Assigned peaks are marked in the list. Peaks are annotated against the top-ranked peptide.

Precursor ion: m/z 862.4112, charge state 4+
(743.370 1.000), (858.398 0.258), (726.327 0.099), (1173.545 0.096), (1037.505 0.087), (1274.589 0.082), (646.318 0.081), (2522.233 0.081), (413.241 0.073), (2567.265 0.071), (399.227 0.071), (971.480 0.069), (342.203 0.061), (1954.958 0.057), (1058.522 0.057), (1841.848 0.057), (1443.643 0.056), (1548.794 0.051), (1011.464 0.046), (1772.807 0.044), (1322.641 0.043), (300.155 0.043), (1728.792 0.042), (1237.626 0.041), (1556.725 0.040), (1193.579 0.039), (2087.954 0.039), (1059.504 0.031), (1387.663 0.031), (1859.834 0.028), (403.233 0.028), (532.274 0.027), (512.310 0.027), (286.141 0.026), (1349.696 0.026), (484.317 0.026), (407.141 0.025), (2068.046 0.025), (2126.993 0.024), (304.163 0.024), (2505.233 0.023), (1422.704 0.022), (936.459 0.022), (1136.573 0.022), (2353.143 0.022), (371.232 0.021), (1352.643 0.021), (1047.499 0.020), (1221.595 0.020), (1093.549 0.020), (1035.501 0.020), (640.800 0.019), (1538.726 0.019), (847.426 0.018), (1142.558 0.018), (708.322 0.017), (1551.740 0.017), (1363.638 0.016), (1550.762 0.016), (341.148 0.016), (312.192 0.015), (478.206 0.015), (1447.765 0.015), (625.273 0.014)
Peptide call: unidentified
Measured neutral mass: 3445.616 Da

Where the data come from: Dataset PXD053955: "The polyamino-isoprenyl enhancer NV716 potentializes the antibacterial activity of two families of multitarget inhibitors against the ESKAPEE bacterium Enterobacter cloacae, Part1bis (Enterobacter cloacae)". Sample organism: Enterobacter cloacae. Sample details: strain: ATCC 23355; material: cell lysate; extract: streptavidin enrichment of click-labelled proteins. The protease used was trypsin. The mass spectrometer was Q Exactive Plus. Note that fragments of known charge are reported as if singly charged.